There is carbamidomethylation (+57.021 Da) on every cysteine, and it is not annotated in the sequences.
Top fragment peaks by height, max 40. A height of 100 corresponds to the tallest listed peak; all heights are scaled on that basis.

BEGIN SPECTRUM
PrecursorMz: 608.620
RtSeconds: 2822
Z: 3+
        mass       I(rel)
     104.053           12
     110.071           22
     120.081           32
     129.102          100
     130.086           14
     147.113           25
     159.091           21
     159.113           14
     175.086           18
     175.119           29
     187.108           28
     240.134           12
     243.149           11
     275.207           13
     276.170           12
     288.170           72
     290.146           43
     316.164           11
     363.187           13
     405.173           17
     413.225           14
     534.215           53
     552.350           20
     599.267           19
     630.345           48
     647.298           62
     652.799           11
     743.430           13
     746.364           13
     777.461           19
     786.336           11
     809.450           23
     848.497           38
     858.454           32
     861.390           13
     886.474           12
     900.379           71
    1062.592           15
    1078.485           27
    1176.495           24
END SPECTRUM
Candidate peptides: {"VSWFKDEADVLEDDR": "99%"}
Elemental formula: C80H118N20O29
Calculated mass: 1822.8374 Da
Share of listed intensity explained: 43%
Backbone bonds with an ion: 10 of 14
Source protein: Titin (TTN, Q8WZ42)
Measured neutral mass: 1822.838 Da
Order not shown by the fragments: V1-S2, W3-F4, D6-A8
Explained peaks: y5 at 647.298, y4 at 534.215, b5-H2O at 630.345, y2 at 290.146, Imm-F at 120.081, y1 at 175.119, b2 at 187.108, b9 at 1078.485, y10 at 1176.495, Imm-W at 159.091, y3 at 405.173, a2 at 159.113, y6 at 746.364, y7 at 861.390, int. FK at 276.170, b5-NH3++ at 316.164, y11++ at 652.799

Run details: This sample is of Homo sapiens origin. Proteins were digested with trypsin. Instrument and fragmentation method: Q Exactive, HCD.